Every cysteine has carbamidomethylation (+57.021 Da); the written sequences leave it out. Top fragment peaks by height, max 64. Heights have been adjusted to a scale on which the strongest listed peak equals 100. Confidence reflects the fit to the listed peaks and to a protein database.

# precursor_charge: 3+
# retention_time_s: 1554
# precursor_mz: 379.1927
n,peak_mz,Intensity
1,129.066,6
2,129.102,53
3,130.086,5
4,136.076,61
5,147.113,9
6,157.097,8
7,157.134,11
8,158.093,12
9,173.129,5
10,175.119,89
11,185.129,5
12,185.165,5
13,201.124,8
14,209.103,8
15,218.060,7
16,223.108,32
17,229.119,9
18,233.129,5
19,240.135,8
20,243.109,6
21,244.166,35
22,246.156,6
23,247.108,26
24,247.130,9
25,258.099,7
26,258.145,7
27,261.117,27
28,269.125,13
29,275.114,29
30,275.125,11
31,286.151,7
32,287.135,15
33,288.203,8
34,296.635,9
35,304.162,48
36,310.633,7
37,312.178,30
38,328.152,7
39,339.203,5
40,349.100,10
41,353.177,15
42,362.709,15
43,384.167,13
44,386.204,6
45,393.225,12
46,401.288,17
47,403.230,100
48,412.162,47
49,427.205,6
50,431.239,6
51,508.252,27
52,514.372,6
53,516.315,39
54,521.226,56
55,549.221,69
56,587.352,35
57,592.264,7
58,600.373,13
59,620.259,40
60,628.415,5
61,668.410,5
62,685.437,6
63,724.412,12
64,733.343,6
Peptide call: [Gln->pyro-Glu]-QYHHALVER
ID confidence: very high
Mods: cyclisation to pyroglutamate on the N-terminus | Mass error: -0.7 ppm | Intensity explained: 65% | Backbone bonds with an ion: 7 of 8 | From protein: D-lactate dehydrogenase (cytochrome) (SMUL_0787, A0AA86DYV9) | Protein positions: 191-199 | Species: Sulfurospirillum multivorans | Observed mass: 1134.556 Da
Fragment annotation: 136.076 = imm(Y); 157.134 = internal-AL-CO; 158.093 = y1-NH3+; 175.119 = y1+; 185.129 = internal-AL; 201.124 = internal-VE-CO; 209.103 = internal-HA; 229.119 = internal-VE; 247.108 = a2+; 247.130 = internal-HH-CO; 275.114 = b4++; 275.125 = internal-HH; 286.151 = y2-H2O+; 287.135 = y2-NH3+; 304.162 = y2+; 310.633 = b5++; 362.709 = y6++; 384.167 = a3+; 386.204 = y3-NH3+; 403.230 = y3+; 412.162 = b3+; 431.239 = y7++; 516.315 = y4+; 521.226 = a4+; 549.221 = b4+; 587.352 = y5+; 592.264 = a5+; 620.259 = b5+; 724.412 = y6+; 733.343 = b6+
Probably co-isolated: AGNIIIR (2+, m/z 378.74): 129.066 = b2+; 243.109 = b3+; 288.203 = y2+; 401.288 = y3+; 514.372 = y4+; 628.415 = y5+; 685.437 = y6+

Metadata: Organisms in this study: Sulfurospirillum multivorans and Sulfurospirillum cavolei NBRC 109482. Proteomics of Sulfurospirillum multivorans and Sulfurospirillum cavolei to study fermentative hydrogen production. Cells were grown on pyruvate alone (fermentation) or pyruvate with fumarate as electron acceptor (respiration), and their proteomes were compared to identify the hydrogenase and enzymes involved in fermentation. Sample conditions: material: cells; extract: crude extract, short SDS gel cleanup. Digestion enzyme: trypsin. Mass spectrometer Orbitrap Fusion, fragmentation HCD.